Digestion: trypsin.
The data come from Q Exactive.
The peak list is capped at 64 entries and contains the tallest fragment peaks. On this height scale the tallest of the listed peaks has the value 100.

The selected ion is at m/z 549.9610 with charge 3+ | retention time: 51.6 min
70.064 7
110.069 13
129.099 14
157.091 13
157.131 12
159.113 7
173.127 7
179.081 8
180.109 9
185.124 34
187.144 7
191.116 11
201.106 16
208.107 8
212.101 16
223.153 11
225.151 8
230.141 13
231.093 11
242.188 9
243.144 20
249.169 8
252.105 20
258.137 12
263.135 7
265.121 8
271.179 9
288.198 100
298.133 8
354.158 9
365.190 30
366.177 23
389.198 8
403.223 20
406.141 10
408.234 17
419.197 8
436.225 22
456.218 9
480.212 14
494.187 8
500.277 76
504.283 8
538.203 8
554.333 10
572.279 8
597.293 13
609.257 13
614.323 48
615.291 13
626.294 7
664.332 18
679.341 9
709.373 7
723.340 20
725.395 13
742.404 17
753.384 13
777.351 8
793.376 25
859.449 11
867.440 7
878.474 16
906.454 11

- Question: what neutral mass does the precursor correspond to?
  (m/z − 1.00728) × 3 = 1646.861 Da.

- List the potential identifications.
  * AINHLDEIKNPDLR - 99%

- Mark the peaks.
  70.064  immonium P
110.069  immonium H
157.131  a2
185.124  b2
212.101  int(NP)
243.144  int(KN)
252.105  int(NH)
271.179  a3
288.198  y2
365.190  int(INH)
403.223  y3
419.197  b4-NH3
436.225  b4
480.212  int(NHLD)
500.277  y4
597.293  y5-NH3
614.323  y5
664.332  b6
725.395  y6-NH3
742.404  y6
793.376  b7
906.454  b8